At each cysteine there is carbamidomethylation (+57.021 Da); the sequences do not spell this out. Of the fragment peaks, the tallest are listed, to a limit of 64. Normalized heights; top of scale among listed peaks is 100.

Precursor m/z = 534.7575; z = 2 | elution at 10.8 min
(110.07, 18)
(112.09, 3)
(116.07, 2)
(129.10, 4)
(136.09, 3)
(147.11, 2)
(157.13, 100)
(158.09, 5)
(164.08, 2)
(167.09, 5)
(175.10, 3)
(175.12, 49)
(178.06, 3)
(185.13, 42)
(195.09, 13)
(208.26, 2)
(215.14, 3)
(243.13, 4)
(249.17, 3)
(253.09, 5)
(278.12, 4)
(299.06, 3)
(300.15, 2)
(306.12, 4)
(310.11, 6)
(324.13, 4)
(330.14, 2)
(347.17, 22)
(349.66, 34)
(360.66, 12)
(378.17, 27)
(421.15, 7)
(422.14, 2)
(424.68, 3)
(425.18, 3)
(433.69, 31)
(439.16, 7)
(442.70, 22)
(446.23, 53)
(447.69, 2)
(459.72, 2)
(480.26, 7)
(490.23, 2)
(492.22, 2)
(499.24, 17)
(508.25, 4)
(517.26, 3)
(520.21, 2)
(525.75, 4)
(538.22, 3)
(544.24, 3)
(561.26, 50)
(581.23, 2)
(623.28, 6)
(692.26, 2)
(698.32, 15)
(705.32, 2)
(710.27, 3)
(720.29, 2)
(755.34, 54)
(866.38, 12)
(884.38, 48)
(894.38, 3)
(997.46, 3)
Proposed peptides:
- ALEGHDVGDR, very high, 99%
Molecular formula: C43H69N15O17; Calculated monoisotopic mass: 1067.4996 Da; Bonds covered: 8 of 9; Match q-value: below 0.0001; Precursor neutral mass: 1067.500 Da
Peak assignments:
(110.07, 18) [imm(H)]
(112.09, 3) [imm(R-NH3)]
(116.07, 2) [unknown]
(129.10, 4) [unknown]
(136.09, 3) [unknown]
(147.11, 2) [unknown]
(157.13, 100) [a2]
(158.09, 5) [y1-NH3]
(164.08, 2) [unknown]
(167.09, 5) [int GH-CO]
(175.10, 3) [unknown]
(175.12, 49) [y1]
(178.06, 3) [unknown]
(185.13, 42) [b2]
(195.09, 13) [int GH]
(208.26, 2) [unknown]
(215.14, 3) [int LE-CO]
(243.13, 4) [int LE]
(249.17, 3) [unknown]
(253.09, 5) [int HD]
(278.12, 4) [unknown]
(299.06, 3) [unknown]
(300.15, 2) [int LEG]
(306.12, 4) [int EGH-H2O]
(310.11, 6) [int GHD]
(324.13, 4) [int EGH]
(330.14, 2) [y3-NH3]
(347.17, 22) [y3]
(349.66, 34) [y6 2+]
(360.66, 12) [unknown]
(378.17, 27) [y7 2+]
(421.15, 7) [unknown]
(422.14, 2) [unknown]
(424.68, 3) [unknown]
(425.18, 3) [unknown]
(433.69, 31) [y8-H2O 2+]
(439.16, 7) [int EGHD]
(442.70, 22) [y8 2+]
(446.23, 53) [y4]
(447.69, 2) [unknown]
(459.72, 2) [unknown]
(480.26, 7) [a5]
(490.23, 2) [b5-H2O]
(492.22, 2) [unknown]
(499.24, 17) [y9 2+]
(508.25, 4) [b5]
(517.26, 3) [unknown]
(520.21, 2) [unknown]
(525.75, 4) [prec-H2O 2+]
(538.22, 3) [unknown]
(544.24, 3) [y5-NH3]
(561.26, 50) [y5]
(581.23, 2) [unknown]
(623.28, 6) [b6]
(692.26, 2) [unknown]
(698.32, 15) [y6]
(705.32, 2) [unknown]
(710.27, 3) [unknown]
(720.29, 2) [unknown]
(755.34, 54) [y7]
(866.38, 12) [y8-H2O]
(884.38, 48) [y8]
(894.38, 3) [unknown]
(997.46, 3) [y9]

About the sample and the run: The digestion used trypsin. Fragmentation by HCD; spectra measured on Q Exactive.